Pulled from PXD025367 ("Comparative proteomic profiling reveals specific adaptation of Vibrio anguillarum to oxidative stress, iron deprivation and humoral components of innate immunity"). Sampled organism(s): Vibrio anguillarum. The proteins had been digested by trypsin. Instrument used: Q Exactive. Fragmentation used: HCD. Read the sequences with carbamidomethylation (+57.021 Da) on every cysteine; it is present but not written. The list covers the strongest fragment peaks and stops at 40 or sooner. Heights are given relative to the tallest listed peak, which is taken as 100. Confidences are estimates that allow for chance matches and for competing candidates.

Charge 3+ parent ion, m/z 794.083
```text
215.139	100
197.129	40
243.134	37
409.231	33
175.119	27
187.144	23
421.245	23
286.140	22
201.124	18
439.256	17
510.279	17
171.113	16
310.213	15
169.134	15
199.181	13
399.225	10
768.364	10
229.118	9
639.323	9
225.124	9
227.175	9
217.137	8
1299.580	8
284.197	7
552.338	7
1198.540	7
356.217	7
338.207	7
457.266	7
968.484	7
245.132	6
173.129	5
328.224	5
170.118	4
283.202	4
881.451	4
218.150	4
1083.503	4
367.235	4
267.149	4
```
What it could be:
1. EILTLLGLDLTDDSLEETPHR	very high
Modifications: none | Monoisotopic mass: 2379.2169 Da | Intensity explained: 74% | Bonds covered: 13 of 20 | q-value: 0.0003 | Source protein: GTP cyclohydrolase 1 (folE, A0A191W7W5) | Protein positions: 44-64 | Species: Vibrio anguillarum | Precursor neutral mass: 2379.227 Da
Peaks accounted for:
```text
215.139	100 a2
197.129	40 n/a
243.134	37 b2
409.231	33 y3
175.119	27 y1
187.144	23 n/a
421.245	23 n/a
286.140	22 internal GLD
201.124	18 internal SL
439.256	17 b4-18
510.279	17 y4
171.113	16 internal LG
310.213	15 n/a
169.134	15 n/a
199.181	13 internal IL-28
399.225	10 internal LGLD
768.364	10 y6
229.118	9 internal LD
639.323	9 y5
225.124	9 b2-18
227.175	9 internal IL
217.137	8 n/a
1299.580	8 y11
284.197	7 internal LLG
552.338	7 b5-18
1198.540	7 y10
356.217	7 b3
338.207	7 b3-18
457.266	7 b4
968.484	7 y8
245.132	6 n/a
173.129	5 internal SL-28
328.224	5 a3
170.118	4 n/a
283.202	4 n/a
881.451	4 y7
218.150	4 n/a
1083.503	4 y9
367.235	4 n/a
267.149	4 n/a
```